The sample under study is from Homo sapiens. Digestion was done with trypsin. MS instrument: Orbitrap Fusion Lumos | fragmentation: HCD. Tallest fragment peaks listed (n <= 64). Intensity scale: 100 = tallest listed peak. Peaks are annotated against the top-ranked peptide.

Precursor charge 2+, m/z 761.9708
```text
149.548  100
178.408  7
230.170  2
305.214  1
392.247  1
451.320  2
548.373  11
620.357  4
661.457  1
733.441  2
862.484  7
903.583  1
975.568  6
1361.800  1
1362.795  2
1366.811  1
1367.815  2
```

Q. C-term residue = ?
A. Lysine, i.e. K.

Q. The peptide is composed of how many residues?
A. 8 residues in total.

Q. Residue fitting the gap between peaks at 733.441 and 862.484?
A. The observed gap, 129.043, agrees with the residue mass of glutamate (E), 129.043.

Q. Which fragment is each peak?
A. y2 (548.373) | b5 (862.484) | b6 (975.568) | b3 (620.357) | y1 (451.320) | b4 (733.441) | y3 (661.457) | cleaved tag (305.214) | b1 (392.247) | y5 (903.583)

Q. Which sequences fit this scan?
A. [TMTpro]-SLDIEIPK[TMTpro]
Conf.: 99%

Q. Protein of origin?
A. Protein arginine N-methyltransferase 9 (PRMT9, Q6P2P2), residues 236 to 243.

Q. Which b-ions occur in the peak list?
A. b1, b3, b4, b5 and b6.

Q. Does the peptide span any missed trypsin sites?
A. None were missed.

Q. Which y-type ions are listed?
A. y1, y2, y3 and y5.